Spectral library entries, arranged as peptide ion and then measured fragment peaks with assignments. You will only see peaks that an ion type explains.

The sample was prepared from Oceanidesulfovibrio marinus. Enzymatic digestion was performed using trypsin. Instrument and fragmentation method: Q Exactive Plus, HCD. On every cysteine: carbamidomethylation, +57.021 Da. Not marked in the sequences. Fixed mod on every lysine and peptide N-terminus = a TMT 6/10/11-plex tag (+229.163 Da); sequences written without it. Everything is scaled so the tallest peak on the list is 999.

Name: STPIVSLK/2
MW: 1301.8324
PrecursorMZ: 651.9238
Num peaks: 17
230.170 999 cleaved tag
317.202 356 b1
376.275 815 y1
390.254 170 a2
400.240 74 b2-H2O
418.249 638 b2
489.359 162 y2
576.391 322 y3
600.391 52 a4
628.385 422 b4
642.918 252 precursor-H2O(2+)
675.459 201 y4
727.454 158 b5
814.488 97 b6
885.596 535 y6
927.570 58 b7
986.645 103 y7
Conf.: 99%

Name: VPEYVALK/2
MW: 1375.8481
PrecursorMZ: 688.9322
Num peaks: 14
102.055 73 immonium E
136.076 358 immonium Y
230.170 999 cleaved tag
301.243 425 a1
329.238 981 b1
376.275 379 y1
390.165 70 internal PEY
489.360 118 y2
555.332 52 b3
560.400 142 y3
659.463 55 y4
718.394 48 b4
822.527 50 y5
1048.623 633 y7
Conf.: 99%

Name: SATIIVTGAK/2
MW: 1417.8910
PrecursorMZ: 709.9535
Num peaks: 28
230.113 86 internal TGA
230.170 999 cleaved tag
289.206 65 a1
317.201 322 b1
360.243 88 a2
376.275 556 y1
388.238 308 b2
447.312 170 y2
461.291 35 a3
471.275 33 b3-H2O
489.286 500 b3
504.333 425 y3
574.376 101 a4
584.360 91 b4-H2O
602.370 614 b4
605.381 668 y4
687.458 48 a5
700.948 365 precursor-H2O(2+)
704.450 517 y5
715.453 542 b5
814.522 404 b6
817.533 449 y6
915.566 149 b7
930.615 178 y7
972.589 58 b8
1031.667 133 y8
1043.628 80 b9
1102.697 110 y9
Conf.: 99%

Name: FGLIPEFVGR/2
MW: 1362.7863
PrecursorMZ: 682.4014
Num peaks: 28
112.087 89 immonium R-NH3
120.081 575 immonium F
158.092 125 y1-NH3
175.119 509 y1
215.113 143 y2-NH3
230.170 999 cleaved tag
232.140 76 y2
314.182 72 y3-NH3
349.243 193 a1
374.170 103 internal PEF
377.238 285 b1
434.260 151 b2
461.250 65 y4-NH3
473.239 51 internal PEFV
478.277 384 y4
519.350 90 a3
547.343 465 b3
632.433 92 a4
660.428 755 b4
673.396 57 precursor-H2O(2+)
687.347 75 y6-NH3
704.370 462 y6
817.451 146 y7
858.525 52 a6
886.521 336 b6
987.562 326 y9
1033.589 139 b7
1132.659 57 b8
Conf.: 99%